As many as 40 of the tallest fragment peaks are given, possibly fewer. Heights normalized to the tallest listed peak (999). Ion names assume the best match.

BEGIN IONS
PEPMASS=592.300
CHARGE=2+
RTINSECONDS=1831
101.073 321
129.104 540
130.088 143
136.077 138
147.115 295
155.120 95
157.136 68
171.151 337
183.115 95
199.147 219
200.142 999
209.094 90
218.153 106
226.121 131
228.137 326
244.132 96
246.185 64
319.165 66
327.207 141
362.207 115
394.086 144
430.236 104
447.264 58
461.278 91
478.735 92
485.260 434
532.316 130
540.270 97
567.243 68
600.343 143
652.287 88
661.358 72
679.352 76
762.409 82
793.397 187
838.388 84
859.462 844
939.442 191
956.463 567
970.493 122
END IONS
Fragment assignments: y1 (147.115); y3 (319.165); y4 (447.264); y6 (679.352); y7 (793.397); y8 (956.463); y8^2+ (478.735); b2 (228.137); y1-H2O (129.104); y1-NH3 (130.088); y2-H2O (244.132); y4-NH3 (430.236); y8-NH3 (939.442); a2 (200.142); Y immonium (136.077)
Proposed peptides:
1. NIYNTMKGDK (99%)
Calculated mass: 1182.5703 Da
Protein: Zinc-dependent alcohol dehydrogenase family protein (KII88_01880, A0AB35FY11)
Position in protein: 211-220
Species: Leuconostoc gelidum
Measured neutral mass: 1182.585 Da
Order not shown by the fragments: N1-I2, T5-M6, G8-D9

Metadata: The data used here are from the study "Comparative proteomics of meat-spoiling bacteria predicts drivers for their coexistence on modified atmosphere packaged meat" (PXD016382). Enzymatic digestion was performed using trypsin. Instrument: Q Exactive HF-X (fragmentation by HCD).